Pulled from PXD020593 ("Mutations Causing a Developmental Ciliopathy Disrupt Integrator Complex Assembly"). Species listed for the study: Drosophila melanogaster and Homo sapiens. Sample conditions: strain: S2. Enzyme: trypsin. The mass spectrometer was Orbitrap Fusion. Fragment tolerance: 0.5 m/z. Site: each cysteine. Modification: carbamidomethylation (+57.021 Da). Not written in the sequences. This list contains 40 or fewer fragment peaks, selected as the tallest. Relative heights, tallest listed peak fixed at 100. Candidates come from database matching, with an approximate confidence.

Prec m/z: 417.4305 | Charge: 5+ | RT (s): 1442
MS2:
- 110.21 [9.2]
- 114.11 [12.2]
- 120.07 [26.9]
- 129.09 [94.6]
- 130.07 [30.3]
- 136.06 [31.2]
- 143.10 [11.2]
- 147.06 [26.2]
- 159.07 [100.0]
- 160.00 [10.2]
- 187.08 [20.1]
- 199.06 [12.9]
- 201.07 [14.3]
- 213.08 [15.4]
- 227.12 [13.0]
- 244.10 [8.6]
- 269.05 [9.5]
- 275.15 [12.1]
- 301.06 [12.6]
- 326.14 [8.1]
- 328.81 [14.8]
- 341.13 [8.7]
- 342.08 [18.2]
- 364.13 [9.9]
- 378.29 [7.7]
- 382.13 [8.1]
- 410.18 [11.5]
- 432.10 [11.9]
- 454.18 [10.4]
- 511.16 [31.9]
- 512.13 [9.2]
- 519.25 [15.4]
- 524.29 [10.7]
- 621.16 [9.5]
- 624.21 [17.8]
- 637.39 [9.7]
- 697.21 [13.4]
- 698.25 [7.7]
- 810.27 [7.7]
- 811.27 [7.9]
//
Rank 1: SVGLKPDIPEDLYHMIKK (confidence 99%)
Modified residues: none; Elemental formula: C95H155N23O27S; Mass error: -1.1 ppm; Cleavages seen: 11 of 17; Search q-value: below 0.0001; Species: Drosophila melanogaster; Order not fixed by the main ion series: S1-V2, L4-D7, D11-L12, M15-I16
Identified fragments: 129.09 (y1-H2O) | 136.06 (imm(Y)) | 147.06 (y1) | 159.07 (a2) | 187.08 (b2) | 244.10 (b3) | 275.15 (y2) | 328.81 (y5^2) | 410.18 (y6^2) | 454.18 (b9^2) | 519.25 (y4) | 524.29 (y8^2) | 637.39 (y10^2) | 697.21 (b7) | 698.25 (b7 13C) | 810.27 (b8)